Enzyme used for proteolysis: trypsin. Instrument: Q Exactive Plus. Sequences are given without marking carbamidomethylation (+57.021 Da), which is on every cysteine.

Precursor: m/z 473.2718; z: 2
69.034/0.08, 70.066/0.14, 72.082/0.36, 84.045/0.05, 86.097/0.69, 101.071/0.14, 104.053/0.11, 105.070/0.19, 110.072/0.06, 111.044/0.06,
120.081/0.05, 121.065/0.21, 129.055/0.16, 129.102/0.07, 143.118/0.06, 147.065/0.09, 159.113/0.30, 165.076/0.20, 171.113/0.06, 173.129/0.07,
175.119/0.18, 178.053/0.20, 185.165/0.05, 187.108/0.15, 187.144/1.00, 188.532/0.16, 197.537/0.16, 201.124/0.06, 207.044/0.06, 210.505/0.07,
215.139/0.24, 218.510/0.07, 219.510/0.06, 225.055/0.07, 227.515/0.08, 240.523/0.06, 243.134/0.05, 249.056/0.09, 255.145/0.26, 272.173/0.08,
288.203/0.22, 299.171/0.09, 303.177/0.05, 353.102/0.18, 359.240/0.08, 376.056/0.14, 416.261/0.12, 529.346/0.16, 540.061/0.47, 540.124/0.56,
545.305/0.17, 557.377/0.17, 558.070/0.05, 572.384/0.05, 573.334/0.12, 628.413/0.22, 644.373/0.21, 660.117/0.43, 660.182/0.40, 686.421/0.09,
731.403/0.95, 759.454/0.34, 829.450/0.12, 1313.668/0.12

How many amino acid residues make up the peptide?
9 residues.

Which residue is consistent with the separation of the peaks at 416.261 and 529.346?
A residue mass of 113.084, that of leucine or isoleucine (L/I), matches the observed gap of 113.085.

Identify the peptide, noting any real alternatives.
  TISDIIAGR - confident, 99%

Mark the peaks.
y1+: 175.119
y3+: 303.177
y4+: 416.261
y5+: 529.346
y6+: 644.373
y7+: 731.403
b2+: 215.139
a2+: 187.144
immonium L/I: 86.097

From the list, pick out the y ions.
y1, y3, y4, y5, y6 and y7.

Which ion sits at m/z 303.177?
That peak, m/z 303.177, is y3+: the last 3 residues (AGR), charge 1+.

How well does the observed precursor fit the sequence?
Theoretical m/z 473.2718; mass error -0.1 ppm.

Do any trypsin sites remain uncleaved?
Zero.